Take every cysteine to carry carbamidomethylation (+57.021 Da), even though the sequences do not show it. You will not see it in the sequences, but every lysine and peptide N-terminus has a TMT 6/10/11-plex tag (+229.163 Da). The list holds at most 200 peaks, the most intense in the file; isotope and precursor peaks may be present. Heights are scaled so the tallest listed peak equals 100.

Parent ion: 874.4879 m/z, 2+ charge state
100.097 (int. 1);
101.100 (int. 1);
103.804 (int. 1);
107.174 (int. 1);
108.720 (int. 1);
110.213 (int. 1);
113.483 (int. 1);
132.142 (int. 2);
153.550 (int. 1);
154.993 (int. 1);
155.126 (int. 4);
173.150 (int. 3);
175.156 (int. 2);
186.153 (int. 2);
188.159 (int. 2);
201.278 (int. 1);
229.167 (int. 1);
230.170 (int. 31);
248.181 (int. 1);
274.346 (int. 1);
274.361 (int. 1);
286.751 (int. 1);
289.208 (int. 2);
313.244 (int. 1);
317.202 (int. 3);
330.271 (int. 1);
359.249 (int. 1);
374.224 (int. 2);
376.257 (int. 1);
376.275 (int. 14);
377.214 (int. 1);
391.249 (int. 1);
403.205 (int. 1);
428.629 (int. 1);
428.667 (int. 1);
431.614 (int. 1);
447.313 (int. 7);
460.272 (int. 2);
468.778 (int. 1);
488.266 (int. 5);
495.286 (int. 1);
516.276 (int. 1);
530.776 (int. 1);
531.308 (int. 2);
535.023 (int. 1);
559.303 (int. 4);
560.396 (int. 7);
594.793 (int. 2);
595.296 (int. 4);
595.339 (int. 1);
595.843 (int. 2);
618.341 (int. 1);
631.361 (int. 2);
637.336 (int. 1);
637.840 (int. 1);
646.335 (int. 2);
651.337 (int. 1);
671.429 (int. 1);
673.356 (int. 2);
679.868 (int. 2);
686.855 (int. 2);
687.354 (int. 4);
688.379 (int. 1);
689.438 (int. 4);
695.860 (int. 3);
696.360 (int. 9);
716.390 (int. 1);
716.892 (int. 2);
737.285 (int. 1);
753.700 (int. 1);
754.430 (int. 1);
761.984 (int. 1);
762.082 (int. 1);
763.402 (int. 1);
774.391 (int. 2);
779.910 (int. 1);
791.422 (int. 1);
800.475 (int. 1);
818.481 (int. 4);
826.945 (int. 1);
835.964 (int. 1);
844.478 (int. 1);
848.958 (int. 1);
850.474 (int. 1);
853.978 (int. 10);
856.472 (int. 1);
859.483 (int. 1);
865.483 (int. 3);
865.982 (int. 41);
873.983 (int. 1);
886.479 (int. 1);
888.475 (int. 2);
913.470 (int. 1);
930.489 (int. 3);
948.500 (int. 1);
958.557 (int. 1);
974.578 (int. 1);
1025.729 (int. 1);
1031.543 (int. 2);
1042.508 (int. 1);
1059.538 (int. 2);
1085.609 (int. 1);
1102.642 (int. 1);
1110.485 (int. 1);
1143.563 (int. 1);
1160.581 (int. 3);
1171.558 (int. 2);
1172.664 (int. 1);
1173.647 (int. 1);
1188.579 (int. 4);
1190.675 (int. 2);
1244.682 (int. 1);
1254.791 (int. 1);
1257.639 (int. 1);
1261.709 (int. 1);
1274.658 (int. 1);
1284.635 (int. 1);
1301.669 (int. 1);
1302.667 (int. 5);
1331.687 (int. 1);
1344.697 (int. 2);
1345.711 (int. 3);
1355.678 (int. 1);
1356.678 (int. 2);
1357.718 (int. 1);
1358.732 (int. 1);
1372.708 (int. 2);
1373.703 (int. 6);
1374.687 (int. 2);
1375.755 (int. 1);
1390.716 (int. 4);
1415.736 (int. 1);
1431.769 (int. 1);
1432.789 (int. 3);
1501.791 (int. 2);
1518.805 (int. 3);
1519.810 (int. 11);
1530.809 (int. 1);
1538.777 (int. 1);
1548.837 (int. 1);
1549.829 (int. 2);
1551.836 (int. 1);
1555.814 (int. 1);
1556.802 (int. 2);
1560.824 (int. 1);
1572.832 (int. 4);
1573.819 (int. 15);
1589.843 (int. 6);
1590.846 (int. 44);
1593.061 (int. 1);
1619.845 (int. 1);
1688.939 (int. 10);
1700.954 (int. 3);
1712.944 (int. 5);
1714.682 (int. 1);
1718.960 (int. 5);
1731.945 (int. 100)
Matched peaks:
y1 376.275
y2 447.313
y3 560.396
y4 689.438
y5 818.481
y6 974.578
y7 1102.642
y8++ 595.339
y11 1431.769
y11++ 716.390
b1 317.202
b2 374.224
b3 488.266
b4 559.303
b5 646.335
b6 774.391
b7 930.489
b8 1059.538
b9 1188.579
b9++ 594.793
b10 1301.669
b10++ 651.337
b11 1372.708
b11++ 686.855
y1-NH3 359.249
y4-H2O 671.429
y5-H2O 800.475
y7-NH3 1085.609
y10-NH3 1357.718
b7-NH3 913.470
b8-NH3 1042.508
b9-NH3 1171.558
b10-NH3 1284.635
b11-NH3 1355.678
a1 289.208
a3 460.272
a4 531.308
a5 618.341
a8 1031.543
a9 1160.581
a11 1344.697
prec-H2O++ 865.483
prec-NH3++ 865.982
tag ion 230.170
First choice: SGNASQREELAK (near certain)
Modified residues: only the fixed ones
Theoretical neutral mass: 1746.9630 Da
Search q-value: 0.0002
Precursor neutral mass: 1746.961 Da
Residues whose order the peaks leave open: none

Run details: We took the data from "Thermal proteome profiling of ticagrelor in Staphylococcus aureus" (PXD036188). Source organism: Staphylococcus aureus. Experimental condition: tmt mix: ticagrelor doses and temperatures (2D thermal proteome profiling). Enzymatic digestion was performed using trypsin. Instrument = Q Exactive.